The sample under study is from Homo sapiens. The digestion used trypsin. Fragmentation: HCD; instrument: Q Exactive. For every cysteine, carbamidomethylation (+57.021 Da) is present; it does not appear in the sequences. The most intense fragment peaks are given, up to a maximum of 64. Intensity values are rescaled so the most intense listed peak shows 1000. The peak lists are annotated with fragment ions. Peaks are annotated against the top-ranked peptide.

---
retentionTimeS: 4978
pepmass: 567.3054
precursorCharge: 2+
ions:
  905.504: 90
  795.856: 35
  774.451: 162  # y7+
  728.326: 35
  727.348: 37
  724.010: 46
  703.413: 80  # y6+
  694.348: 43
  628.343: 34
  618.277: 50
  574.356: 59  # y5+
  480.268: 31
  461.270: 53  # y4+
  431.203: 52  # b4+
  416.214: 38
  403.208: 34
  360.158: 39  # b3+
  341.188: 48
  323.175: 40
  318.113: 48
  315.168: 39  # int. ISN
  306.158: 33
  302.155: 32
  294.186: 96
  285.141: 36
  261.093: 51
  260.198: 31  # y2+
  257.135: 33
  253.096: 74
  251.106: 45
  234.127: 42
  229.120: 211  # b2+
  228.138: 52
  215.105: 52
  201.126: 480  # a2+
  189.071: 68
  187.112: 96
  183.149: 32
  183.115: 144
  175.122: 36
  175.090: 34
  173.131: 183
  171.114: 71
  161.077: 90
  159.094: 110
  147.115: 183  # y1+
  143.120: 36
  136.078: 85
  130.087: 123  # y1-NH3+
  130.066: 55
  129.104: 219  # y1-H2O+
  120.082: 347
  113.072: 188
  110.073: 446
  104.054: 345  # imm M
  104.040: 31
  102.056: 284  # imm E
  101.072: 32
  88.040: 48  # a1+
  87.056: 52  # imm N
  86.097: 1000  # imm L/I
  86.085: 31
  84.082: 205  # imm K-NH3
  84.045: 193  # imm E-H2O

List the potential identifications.
DLMAEISNLK - 99%

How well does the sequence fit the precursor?
The calculated m/z is 567.2972, so the error is +14.5 ppm.

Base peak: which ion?
m/z 86.097 is imm L/I: the immonium ion of leucine or isoleucine.

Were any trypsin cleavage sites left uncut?
There are none.